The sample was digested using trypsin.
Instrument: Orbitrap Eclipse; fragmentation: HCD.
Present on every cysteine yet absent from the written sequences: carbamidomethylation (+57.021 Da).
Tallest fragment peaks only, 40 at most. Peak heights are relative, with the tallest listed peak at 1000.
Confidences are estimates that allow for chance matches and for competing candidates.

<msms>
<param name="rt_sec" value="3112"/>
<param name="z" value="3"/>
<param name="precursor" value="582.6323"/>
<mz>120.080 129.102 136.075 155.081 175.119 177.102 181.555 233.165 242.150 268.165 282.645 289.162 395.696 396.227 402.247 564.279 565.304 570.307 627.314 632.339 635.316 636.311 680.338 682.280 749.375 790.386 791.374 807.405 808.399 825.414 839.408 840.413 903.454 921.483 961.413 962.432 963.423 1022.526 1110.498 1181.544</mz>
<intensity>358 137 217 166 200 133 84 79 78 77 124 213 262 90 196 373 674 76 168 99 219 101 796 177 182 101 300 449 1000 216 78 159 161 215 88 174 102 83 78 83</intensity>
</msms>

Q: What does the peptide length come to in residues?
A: A total of 16 residues.

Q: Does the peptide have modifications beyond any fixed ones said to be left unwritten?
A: The answer is no.

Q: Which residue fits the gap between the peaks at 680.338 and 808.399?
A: The gap equals 128.061 and corresponds to glutamine (Q), which has a residue mass of 128.059.

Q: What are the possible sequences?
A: GPIQSSGPTIQDYLNR
ID confidence: very likely

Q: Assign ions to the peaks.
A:
808.40,y6
680.34,y5
565.30,y4
807.41,b9-H2O
791.37,y6-NH3
395.70,y6-H2O++
136.08,Y immonium
825.41,b9
921.48,y7
289.16,y2
175.12,y1
402.25,y3
627.31,b7
155.08,b2
790.39,y6-H2O
396.23,b4
1022.53,y8
242.15,internal-IQ
268.17,b3

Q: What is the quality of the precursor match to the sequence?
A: From the calculated m/z, 582.6321, an error of +0.4 ppm follows.

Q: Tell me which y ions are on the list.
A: y1, y2, y3, y4, y5, y6, y7 and y8.

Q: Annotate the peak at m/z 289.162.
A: The annotation at m/z 289.162 is y2, which stands for the last 2 residues (NR), charge 1+.